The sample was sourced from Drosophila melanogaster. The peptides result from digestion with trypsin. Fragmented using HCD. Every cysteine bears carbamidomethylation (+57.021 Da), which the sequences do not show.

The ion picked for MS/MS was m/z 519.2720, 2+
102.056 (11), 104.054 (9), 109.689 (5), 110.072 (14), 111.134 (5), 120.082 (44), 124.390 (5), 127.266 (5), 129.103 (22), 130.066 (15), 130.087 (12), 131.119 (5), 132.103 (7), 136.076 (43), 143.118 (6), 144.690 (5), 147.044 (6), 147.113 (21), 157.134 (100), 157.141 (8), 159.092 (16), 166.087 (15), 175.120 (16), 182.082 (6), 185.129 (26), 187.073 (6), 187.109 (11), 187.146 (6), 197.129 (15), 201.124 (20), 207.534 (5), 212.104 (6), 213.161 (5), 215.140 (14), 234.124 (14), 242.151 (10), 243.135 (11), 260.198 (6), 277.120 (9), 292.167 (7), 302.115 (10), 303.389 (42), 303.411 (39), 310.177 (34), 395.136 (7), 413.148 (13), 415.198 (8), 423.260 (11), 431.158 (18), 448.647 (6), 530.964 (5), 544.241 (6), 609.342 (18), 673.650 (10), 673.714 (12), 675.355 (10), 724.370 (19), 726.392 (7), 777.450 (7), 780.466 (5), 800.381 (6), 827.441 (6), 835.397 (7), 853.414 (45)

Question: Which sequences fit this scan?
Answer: ALEDWLYK
Confidence in the match: 0.99

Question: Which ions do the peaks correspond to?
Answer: 102.056 (Imm-E); 129.103 (y1-H2O+); 130.087 (y1-NH3+); 136.076 (Imm-Y); 147.113 (y1+); 157.134 (a2+); 159.092 (Imm-W); 185.129 (b2+); 292.167 (y2-H2O+); 310.177 (y2+); 413.148 (EDW-H2O internal); 415.198 (DWL internal); 423.260 (y3+); 431.158 (EDW internal); 544.241 (LEDW internal); 609.342 (y4+); 724.370 (y5+); 835.397 (y6-H2O+); 853.414 (y6+)